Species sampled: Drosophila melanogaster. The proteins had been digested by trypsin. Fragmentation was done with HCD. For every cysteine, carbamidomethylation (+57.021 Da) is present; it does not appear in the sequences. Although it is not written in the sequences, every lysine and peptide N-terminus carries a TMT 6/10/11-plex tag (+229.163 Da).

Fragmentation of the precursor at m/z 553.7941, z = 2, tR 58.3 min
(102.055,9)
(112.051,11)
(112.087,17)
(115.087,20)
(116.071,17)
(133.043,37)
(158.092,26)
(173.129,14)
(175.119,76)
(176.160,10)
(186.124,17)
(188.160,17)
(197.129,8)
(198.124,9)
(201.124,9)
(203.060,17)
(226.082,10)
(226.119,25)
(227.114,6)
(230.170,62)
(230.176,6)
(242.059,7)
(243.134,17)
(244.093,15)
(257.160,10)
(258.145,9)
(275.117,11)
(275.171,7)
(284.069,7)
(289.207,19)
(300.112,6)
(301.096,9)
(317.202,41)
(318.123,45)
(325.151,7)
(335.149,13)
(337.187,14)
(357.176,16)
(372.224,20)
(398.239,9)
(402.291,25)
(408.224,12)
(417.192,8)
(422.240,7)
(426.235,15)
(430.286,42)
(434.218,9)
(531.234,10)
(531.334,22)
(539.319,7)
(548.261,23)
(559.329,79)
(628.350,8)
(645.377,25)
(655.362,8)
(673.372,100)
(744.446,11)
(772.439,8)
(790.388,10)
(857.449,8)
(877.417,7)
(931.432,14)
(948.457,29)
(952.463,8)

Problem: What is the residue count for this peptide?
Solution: Residues: 7.

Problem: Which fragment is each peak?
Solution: 175.119 y1+; 335.149 y2+; 434.218 y3+; 548.261 y4+; 790.388 y6+; 317.202 b1+; 430.286 b2+; 559.329 b3+; 673.372 b4+; 772.439 b5+; 158.092 y1-NH3+; 318.123 y2-NH3+; 417.192 y3-NH3+; 531.234 y4-NH3+; 655.362 b4-H2O+; 289.207 a1+; 402.291 a2+; 531.334 a3+; 645.377 a4+; 744.446 a5+; 226.082 internal-EN-H2O; 243.134 internal-LE; 244.093 internal-EN; 357.176 internal-LEN; 102.055 imm(E); 112.087 imm(R-NH3); 133.043 imm(C(cam)); 230.170 cleaved tag

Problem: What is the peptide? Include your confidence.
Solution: SLENVCR (99%)

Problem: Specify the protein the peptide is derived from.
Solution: Small ribosomal subunit protein uS10 (RpS20, P55828), residues 33 to 39.

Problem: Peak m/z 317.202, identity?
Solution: m/z: 317.202 | Ion: b1+ | Description: the first residue (S), charge 1+

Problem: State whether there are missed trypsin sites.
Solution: There are none.